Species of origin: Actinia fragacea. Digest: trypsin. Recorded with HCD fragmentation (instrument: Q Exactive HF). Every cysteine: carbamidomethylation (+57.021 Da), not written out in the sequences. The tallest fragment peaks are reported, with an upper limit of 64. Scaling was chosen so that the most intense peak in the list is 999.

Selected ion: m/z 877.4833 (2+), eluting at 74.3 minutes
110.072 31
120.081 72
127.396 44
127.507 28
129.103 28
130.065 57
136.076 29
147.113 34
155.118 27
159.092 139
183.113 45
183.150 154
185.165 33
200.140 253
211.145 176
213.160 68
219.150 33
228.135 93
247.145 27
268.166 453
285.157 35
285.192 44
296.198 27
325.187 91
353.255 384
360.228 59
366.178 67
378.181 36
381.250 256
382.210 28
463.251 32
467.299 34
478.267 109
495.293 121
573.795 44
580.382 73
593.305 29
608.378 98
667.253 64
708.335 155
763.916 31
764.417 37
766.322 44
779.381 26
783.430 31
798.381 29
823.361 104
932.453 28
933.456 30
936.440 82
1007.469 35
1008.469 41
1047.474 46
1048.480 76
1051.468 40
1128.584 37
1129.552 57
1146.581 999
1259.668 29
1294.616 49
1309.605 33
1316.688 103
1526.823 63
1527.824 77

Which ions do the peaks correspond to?
y1 147.113, y4 463.251, y7 708.335, y8 823.361, y9 936.440, y11 1146.581, y11++ 573.795, y12 1259.668, y13 1316.688, y15 1526.823, y15++ 763.916, b2 228.135, b3 325.187, b5 495.293, b6 608.378, y1-H2O 129.103, y11-NH3 1129.552, b5-NH3 478.267, a2 200.140, a5 467.299, a6 580.382, int. LP-CO 183.150, int. LP 211.145, int. PLG 268.166, int. LPLG 381.250, y15++ isotope 764.417, y15 isotope 1527.824

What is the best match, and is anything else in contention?
NLPLGIPLIDGGMNTTK
Confidence: secure, 99%

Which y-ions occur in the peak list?
y1, y4, y7, y8, y9, y11, y12, y13 and y15.

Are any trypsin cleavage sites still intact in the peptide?
No missed cleavages.

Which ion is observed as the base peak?
The ion observed at m/z 1146.581 is y11. It represents the last 11 residues (PLIDGGMNTTK), charge 1+.

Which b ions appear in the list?
b2, b3, b5 and b6.